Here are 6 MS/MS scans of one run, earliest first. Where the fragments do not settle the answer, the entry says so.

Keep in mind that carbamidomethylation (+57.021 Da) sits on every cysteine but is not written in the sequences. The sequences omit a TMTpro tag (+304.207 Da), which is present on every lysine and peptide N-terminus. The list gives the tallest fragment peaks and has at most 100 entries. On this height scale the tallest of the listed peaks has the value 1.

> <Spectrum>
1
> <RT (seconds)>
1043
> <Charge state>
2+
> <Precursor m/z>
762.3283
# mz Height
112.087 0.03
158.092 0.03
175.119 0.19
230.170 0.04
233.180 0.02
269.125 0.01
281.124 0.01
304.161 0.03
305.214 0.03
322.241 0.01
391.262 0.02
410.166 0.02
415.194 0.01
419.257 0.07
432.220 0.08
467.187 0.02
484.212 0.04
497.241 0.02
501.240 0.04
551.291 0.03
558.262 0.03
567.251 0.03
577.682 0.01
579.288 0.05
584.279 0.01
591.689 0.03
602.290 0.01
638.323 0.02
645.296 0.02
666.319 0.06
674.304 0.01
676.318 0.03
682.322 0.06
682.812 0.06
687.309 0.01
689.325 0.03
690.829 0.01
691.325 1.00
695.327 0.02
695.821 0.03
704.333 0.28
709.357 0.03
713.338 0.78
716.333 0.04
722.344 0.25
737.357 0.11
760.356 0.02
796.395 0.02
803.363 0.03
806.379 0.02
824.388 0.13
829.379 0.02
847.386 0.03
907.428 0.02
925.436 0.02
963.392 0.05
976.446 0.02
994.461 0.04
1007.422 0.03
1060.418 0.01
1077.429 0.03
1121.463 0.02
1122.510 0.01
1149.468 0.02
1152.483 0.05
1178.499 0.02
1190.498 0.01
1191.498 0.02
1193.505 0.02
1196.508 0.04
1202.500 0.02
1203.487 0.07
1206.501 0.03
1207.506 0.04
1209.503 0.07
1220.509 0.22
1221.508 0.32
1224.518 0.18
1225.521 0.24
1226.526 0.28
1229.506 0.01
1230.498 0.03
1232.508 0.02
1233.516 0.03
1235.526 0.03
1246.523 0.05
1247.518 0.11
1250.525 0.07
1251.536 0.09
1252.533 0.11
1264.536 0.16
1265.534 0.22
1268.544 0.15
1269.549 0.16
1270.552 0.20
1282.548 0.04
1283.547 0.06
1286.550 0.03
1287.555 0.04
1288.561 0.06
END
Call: NCSASTS(ph)QER (confidence 98%)
Assignments:
imm. R-17: 112.09
y1-17: 158.09
y1: 175.12
y2: 304.16
whole tag: 305.21
a1: 391.26
y3-17: 415.19
b1: 419.26
y3: 432.22
y4-98: 501.24
a2: 551.29
b2: 579.29
y5-98: 602.29
a3: 638.32
b3: 666.32
y6-98: 689.33
a4: 709.36
prec-98^2: 713.34
b4: 737.36
y7-98: 760.36
a5: 796.40
b5-18: 806.38
b5: 824.39
y8-98: 847.39
b6-18: 907.43
b6: 925.44
b7-98: 994.46
y9-98: 1007.42
b8-98: 1122.51

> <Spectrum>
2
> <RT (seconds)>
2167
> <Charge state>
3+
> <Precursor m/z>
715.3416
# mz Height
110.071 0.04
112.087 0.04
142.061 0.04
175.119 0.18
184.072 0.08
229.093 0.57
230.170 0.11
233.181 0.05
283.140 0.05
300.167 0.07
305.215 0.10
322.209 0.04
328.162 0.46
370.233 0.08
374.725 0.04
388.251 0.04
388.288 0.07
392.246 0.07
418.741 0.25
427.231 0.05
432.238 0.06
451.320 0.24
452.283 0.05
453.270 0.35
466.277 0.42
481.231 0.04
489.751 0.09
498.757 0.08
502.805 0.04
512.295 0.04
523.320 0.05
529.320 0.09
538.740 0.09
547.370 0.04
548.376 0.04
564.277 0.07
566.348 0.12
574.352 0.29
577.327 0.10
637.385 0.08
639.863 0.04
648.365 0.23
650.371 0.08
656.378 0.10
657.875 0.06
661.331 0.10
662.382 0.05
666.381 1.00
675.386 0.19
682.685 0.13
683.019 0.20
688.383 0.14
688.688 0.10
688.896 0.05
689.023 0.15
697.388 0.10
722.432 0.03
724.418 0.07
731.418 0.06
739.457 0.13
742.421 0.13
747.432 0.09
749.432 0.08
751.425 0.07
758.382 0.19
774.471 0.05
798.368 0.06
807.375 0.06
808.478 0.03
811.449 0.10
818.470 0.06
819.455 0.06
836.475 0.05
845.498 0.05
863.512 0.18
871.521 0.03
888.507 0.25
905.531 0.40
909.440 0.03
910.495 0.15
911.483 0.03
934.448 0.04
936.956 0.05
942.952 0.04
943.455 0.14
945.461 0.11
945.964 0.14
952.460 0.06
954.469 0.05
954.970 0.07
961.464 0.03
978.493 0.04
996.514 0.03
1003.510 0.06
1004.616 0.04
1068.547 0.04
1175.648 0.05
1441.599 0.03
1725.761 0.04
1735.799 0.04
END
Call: FARS(ph)DDEQSSADK (confidence 90%)
Assignments:
imm. R-17: 112.09
whole tag: 305.22
b4-98^2: 374.73
b5-98^2: 432.24
y1: 451.32
b1: 452.28
b5^2: 481.23
b6-98^2: 489.75
b2: 523.32
b6^2: 538.74
y2: 566.35
y3: 637.39
prec-98^3: 682.69
prec-98^3+i: 683.02
y4: 724.42
b12-98^2: 798.37
y5: 811.45
b6-98: 978.49
y7: 1068.55

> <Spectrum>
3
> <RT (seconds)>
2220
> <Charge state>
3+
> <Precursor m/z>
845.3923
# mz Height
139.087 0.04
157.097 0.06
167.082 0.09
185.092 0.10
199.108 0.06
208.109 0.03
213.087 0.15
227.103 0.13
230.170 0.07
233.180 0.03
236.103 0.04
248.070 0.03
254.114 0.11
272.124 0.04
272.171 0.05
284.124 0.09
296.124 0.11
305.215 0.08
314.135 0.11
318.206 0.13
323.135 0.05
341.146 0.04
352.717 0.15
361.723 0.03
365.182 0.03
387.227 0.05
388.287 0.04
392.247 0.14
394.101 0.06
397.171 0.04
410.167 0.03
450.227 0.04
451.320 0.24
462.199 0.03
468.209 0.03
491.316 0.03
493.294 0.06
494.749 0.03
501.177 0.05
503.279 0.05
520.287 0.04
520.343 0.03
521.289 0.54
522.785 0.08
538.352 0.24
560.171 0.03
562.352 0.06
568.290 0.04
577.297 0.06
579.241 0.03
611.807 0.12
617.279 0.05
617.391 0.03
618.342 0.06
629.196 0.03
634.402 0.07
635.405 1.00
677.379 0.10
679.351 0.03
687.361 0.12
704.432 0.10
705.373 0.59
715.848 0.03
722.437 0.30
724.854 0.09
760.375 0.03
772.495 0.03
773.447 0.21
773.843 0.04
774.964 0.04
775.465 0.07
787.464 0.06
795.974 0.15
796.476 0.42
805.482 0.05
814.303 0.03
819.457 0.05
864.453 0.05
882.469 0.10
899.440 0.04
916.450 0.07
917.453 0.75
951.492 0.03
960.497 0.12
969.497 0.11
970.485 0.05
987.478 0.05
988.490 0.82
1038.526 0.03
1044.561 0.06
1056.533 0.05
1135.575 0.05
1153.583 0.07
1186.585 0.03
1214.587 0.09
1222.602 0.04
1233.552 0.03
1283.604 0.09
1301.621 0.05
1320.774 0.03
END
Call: SEPSPDAPES(ph)PSSCSPSK (confidence 55%); SEPSPDAPESPS(ph)SCSPSK (confidence 40%)
The fragments leave the site open.
Assignments (top candidate):
PS-28 internal: 157.10
PS-18 internal: 167.08
PS internal: 185.09
EP-28 internal: 199.11
PD internal: 213.09
EP internal: 227.10
SC internal: 248.07
PSS-18 internal: 254.11
PSS internal: 272.12
PDA internal: 284.12
EPS-18 internal: 296.12
whole tag: 305.22
EPS internal: 314.14
y3^2: 318.21
y4-18^2: 352.72
y4^2: 361.72
b1: 392.25
PES(ph) internal: 394.10
PSPD internal: 397.17
y1: 451.32
PSPDA internal: 468.21
a2: 493.29
b2-18: 503.28
y2-18: 520.34
b2: 521.29
y2: 538.35
y8-18^2: 568.29
y8^2: 577.30
y9-98^2: 611.81
y3-18: 617.39
b3: 618.34
y3: 635.41
a4: 677.38
b4-18: 687.36
y4-18: 704.43
b4: 705.37
y4: 722.44
y11-98^2: 724.85
y12-98^2: 760.38
y11^2: 773.84
y5-18: 864.45
y5: 882.47
b6-18: 899.44
b6: 917.45
y6-18: 951.49
a7: 960.50
y6: 969.50
b7-18: 970.49
b7: 988.49
y7-18: 1038.53
y7: 1056.53
y8-18: 1135.58
y8: 1153.58
a9: 1186.59
b9: 1214.59
y9-98: 1222.60
b10-98: 1283.60

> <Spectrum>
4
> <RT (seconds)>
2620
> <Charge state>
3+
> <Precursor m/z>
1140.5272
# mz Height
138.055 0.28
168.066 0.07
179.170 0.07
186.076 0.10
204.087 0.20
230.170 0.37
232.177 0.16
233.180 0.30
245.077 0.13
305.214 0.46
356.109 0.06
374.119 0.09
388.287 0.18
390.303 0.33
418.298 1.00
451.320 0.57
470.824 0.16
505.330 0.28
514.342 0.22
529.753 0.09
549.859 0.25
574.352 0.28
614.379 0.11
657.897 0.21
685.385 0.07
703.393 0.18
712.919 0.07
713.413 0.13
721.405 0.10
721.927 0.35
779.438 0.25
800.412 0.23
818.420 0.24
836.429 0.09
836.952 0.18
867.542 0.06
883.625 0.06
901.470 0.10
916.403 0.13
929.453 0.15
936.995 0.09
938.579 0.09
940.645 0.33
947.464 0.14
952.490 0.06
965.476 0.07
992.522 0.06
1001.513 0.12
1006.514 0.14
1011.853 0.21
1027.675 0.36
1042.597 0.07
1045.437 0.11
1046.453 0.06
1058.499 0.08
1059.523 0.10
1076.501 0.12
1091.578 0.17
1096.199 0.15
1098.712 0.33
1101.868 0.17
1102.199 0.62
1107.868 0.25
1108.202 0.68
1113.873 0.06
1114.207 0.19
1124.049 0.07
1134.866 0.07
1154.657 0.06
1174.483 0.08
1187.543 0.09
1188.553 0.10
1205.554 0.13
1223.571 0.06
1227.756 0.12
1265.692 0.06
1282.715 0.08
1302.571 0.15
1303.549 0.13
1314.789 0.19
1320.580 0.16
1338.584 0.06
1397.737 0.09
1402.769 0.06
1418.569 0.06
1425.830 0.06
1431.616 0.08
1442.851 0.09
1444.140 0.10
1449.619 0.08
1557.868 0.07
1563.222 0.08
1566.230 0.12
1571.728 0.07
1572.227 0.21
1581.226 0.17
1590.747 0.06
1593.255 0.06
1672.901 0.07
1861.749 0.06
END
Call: LSS(ph)EDEEEDEAEDDQSEASGKK (confidence 98%)
Assignments:
ED internal: 245.08
whole tag: 305.21
EDE-18 internal: 356.11
EDE internal: 374.12
a1: 390.30
b1: 418.30
y1: 451.32
y3^2: 470.82
b2: 505.33
y4^2: 514.34
y5^2: 549.86
b3-98: 574.35
y6^2: 614.38
y7^2: 657.90
b4-98: 703.39
y8-18^2: 712.92
y8-17^2: 713.41
y8^2: 721.93
y9^2: 779.44
b5-98: 818.42
y10^2: 836.95
y2: 883.63
y11^2: 901.47
b5: 916.40
y12^2: 937.00
y3: 940.65
b6-98: 947.46
y13^2: 1001.51
y4: 1027.68
b6: 1045.44
b7-98: 1076.50
y5: 1098.71
prec-98^3: 1107.87
prec-98^3+i: 1108.20
b7: 1174.48
b8-98: 1205.55
y6: 1227.76
y7: 1314.79
b9-98: 1320.58
y8-17: 1425.83
y8: 1442.85
b10-98: 1449.62
y9: 1557.87
y10: 1672.90

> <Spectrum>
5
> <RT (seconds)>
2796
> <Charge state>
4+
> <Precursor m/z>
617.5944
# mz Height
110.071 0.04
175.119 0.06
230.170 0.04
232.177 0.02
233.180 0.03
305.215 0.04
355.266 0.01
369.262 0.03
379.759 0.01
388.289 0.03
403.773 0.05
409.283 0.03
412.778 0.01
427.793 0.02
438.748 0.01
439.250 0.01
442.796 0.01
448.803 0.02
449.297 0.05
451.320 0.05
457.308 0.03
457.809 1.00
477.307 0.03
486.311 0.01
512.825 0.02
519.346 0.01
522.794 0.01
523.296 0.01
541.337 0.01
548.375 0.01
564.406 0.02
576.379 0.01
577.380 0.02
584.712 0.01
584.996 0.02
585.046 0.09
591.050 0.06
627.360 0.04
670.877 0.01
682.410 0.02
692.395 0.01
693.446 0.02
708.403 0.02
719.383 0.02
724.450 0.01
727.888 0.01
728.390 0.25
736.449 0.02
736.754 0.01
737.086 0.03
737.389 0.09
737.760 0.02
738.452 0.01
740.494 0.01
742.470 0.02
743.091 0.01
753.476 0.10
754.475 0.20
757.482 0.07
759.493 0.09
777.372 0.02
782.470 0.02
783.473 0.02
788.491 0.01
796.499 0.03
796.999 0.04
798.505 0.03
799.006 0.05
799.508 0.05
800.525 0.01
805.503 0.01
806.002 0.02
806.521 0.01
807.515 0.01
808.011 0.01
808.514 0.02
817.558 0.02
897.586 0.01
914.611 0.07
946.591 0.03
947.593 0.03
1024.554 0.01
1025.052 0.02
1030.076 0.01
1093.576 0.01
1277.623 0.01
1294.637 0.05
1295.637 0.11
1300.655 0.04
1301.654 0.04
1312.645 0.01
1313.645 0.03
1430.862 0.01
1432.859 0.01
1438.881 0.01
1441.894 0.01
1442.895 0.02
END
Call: KFS(ph)AGGDSDPPLKR (confidence 99%)
Assignments:
y1: 175.12
whole tag: 305.22
b1^2: 369.26
y4^2: 409.28
b2^2: 442.80
y5-17^2: 449.30
y5^2: 457.81
b3-98^2: 477.31
b4-98^2: 512.83
b5-98^2: 541.34
b7-98^2: 627.36
b8-98^2: 670.88
b9-98^2: 728.39
PPLK internal: 740.49
b9^2: 777.37
y4-17: 800.53
y4: 817.56
y5-17: 897.59
y5: 914.61

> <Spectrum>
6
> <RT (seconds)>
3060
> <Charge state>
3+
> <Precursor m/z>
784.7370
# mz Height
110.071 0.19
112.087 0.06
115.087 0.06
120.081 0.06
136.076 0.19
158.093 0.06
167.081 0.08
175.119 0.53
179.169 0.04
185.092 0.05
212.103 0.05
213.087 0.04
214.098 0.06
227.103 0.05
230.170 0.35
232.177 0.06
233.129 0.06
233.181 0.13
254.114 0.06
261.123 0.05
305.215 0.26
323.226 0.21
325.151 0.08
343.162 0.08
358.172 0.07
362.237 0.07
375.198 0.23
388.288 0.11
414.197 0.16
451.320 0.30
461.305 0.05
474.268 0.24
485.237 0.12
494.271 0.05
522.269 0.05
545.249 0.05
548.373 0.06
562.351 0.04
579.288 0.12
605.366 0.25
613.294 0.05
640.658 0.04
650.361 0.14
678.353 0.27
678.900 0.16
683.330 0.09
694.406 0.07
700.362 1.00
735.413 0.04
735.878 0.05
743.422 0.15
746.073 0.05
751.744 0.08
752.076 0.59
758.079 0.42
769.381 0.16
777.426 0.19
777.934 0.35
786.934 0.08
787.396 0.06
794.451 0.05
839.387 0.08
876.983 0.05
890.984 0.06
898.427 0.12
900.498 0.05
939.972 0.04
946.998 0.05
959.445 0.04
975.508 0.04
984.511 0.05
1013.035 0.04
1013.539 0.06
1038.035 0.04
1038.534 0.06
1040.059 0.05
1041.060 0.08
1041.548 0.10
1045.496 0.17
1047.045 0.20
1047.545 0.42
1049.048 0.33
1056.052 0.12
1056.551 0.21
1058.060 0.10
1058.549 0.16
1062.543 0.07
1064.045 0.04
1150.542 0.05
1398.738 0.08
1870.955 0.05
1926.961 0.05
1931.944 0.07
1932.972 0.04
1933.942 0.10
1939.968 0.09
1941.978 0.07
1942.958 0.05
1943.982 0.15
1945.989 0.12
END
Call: GCGVVKFES(ph)PEVAER (confidence 99%)
Assignments:
imm. R-17: 112.09
imm. F: 120.08
y1-17: 158.09
y1: 175.12
PE internal: 227.10
whole tag: 305.22
y3-17: 358.17
b1: 362.24
y3: 375.20
y4: 474.27
a2: 494.27
b2: 522.27
b3: 579.29
b6^2: 605.37
a4: 650.36
b4: 678.35
b7^2: 678.90
y6-17: 683.33
y6: 700.36
b8^2: 743.42
prec-98^3: 752.08
y7-98: 769.38
b5: 777.43
b9-98^2: 777.93
b11-98^2: 890.98
y8-98: 898.43
b11^2: 939.97
y14-98^2: 947.00
y9-98: 1045.50

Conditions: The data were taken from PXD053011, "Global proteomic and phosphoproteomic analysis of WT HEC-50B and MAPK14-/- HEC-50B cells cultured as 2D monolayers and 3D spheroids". The sample material stems from Homo sapiens. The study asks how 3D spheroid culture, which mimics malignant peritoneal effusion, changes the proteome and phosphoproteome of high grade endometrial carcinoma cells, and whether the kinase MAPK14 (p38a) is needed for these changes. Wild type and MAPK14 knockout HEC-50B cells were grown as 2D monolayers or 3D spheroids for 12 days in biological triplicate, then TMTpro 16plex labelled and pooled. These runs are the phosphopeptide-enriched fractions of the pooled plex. Recorded for this sample: strain: HEC-50B; material: cells; time: 12 days culture; extract: phosphopeptides (Fe-NTA enrichment); mixed conditions: wild type and MAPK14 knockout, 2D monolayer and 3D spheroid; fraction: 4. The digest was prepared with trypsin. Which instrument and fragmentation? Orbitrap Exploris 480 and HCD.